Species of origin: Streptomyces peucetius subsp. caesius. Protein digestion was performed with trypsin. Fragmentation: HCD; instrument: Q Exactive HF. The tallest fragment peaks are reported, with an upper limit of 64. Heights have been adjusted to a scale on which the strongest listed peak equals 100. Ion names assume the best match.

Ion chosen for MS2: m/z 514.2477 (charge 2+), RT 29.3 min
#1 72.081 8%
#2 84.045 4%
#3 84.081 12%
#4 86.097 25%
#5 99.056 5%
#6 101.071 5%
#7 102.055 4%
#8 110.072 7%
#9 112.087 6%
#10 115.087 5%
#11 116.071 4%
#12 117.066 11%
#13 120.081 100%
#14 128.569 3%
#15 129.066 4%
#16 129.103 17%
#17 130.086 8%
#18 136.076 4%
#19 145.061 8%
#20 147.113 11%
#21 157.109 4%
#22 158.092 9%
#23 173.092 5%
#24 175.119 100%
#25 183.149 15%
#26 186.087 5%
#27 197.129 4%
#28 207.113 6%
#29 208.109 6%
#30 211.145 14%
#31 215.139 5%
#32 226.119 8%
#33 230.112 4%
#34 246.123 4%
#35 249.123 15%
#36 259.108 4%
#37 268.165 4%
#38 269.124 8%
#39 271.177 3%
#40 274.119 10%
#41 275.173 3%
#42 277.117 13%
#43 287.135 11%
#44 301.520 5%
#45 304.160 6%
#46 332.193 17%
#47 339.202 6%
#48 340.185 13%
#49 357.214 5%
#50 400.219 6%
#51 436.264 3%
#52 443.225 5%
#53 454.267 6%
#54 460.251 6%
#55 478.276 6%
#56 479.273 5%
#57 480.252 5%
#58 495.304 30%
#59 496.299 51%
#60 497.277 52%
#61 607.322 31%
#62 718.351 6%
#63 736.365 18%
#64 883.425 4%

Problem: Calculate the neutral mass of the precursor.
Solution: The expression (m/z − 1.00728) × 2 evaluates to 1026.481 Da.

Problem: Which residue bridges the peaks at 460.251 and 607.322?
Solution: The step is 147.071; phenylalanine (F) has residue mass 147.068 and matches it.

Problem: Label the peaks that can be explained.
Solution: 147.113: y1 +K, 275.173: y2 +Q, 332.193: y3 +G, 460.251: y4 +Q, 607.322: y5 +F, 304.160: y5++, 736.365: y6 +E, 883.425: y7 +F, 145.061: b2 +GS, 129.103: y1-H2O, 130.086: y1-NH3, 443.225: y4-NH3, 718.351: y6-H2O, 274.119: b3-H2O, 117.066: a2, 84.045: E-H2O immonium, 84.081: K-NH3 immonium, 101.071: Q immonium, 102.055: E immonium, 120.081: F immonium

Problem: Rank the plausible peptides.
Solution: GSFEFQGQK (high, 99%)

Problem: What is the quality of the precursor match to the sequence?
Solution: m/z calculated: 514.2458. Resulting error: +3.7 ppm.